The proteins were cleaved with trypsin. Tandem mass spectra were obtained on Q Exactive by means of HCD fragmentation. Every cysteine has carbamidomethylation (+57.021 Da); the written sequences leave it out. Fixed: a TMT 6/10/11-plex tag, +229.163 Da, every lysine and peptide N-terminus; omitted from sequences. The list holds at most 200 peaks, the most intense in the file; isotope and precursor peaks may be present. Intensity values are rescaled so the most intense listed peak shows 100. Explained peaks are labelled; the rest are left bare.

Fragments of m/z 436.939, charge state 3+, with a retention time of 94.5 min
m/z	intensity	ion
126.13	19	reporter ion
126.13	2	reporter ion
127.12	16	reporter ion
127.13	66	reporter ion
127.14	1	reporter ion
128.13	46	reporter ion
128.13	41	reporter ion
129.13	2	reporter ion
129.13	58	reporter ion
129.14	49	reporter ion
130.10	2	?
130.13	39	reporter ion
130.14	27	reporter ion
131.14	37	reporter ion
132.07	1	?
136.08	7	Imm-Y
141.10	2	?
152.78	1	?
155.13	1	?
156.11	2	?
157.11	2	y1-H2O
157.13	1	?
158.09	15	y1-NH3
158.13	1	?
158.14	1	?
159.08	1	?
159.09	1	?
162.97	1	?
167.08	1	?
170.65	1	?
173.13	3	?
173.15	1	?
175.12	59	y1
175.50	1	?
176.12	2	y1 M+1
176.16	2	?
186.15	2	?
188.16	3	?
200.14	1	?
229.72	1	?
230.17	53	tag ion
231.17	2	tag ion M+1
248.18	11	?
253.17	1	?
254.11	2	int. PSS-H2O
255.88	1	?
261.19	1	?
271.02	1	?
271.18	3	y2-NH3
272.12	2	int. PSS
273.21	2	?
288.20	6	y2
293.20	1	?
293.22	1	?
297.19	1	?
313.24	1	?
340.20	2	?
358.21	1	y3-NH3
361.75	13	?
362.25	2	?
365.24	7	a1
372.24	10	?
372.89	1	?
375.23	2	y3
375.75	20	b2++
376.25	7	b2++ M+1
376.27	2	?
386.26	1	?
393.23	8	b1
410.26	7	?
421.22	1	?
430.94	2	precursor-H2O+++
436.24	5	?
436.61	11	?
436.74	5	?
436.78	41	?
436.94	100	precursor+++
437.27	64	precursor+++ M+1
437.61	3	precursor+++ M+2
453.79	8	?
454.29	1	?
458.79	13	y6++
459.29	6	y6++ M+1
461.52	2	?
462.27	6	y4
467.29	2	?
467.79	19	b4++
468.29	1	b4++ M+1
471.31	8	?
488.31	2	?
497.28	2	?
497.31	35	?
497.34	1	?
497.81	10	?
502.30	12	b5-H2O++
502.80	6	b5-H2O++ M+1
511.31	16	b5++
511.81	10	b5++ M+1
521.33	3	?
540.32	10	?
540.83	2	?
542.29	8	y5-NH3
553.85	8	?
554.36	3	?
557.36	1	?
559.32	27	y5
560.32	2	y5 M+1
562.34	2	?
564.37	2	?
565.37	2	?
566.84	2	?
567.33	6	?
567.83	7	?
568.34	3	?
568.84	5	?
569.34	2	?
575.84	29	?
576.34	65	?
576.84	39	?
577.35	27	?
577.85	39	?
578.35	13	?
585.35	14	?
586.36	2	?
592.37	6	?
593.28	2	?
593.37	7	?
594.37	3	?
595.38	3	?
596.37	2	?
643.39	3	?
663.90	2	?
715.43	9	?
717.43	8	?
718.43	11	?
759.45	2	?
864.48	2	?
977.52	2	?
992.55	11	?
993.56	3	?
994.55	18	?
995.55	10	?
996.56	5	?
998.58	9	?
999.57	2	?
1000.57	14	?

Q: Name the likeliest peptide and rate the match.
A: YKPSSLR - firm, 99%

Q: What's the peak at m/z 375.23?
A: m/z 375.23 is assigned as y3, that is, the last 3 residues (SLR), charge 1+.

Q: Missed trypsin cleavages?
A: Count: 0.

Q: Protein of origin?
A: NADH dehydrogenase [ubiquinone] 1 beta subcomplex subunit 4 (NDUFB4, O95168), residues 6 to 12.

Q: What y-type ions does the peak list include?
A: y1, y2, y3, y4, y5 and y6.